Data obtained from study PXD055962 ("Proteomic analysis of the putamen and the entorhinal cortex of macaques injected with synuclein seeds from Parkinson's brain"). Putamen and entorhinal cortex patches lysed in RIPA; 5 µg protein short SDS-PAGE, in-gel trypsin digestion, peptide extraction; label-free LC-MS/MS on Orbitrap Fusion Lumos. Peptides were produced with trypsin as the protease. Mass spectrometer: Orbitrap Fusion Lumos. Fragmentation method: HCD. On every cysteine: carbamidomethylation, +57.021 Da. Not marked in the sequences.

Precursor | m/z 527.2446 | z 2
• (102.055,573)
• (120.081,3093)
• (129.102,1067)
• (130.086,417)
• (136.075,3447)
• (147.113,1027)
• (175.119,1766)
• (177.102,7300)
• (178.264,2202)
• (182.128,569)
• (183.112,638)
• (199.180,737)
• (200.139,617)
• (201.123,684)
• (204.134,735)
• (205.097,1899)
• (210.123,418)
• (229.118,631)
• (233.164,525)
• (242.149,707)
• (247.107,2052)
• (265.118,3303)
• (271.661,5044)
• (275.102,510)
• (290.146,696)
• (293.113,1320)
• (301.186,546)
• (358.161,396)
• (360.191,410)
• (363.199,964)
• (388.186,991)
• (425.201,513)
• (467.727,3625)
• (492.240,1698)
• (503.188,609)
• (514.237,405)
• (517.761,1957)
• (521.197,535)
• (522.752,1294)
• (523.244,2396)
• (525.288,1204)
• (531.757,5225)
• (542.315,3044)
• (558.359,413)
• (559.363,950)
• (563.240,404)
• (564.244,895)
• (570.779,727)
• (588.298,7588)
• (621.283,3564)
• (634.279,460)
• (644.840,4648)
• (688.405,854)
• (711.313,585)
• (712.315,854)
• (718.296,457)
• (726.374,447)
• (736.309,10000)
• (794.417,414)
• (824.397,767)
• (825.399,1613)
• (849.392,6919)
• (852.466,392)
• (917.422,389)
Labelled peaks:
736.309  y6
177.102  a2
849.392  y7
621.283  y5
120.081  imm(F)
205.097  b2
175.119  y1
492.240  y4
363.199  y3
102.055  imm(E)
425.201  y7²⁺
718.296  y6-H2O
358.161  int. LDE
Top hit: GFLDEETSR [near certain, 99%]
PTMs: none
Molecular formula: C44H68N12O18
Cleavages seen: 6 of 8
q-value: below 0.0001
Source protein: Plectin (PLEC, A0A8I5N612)
Measured neutral mass: 1052.475 Da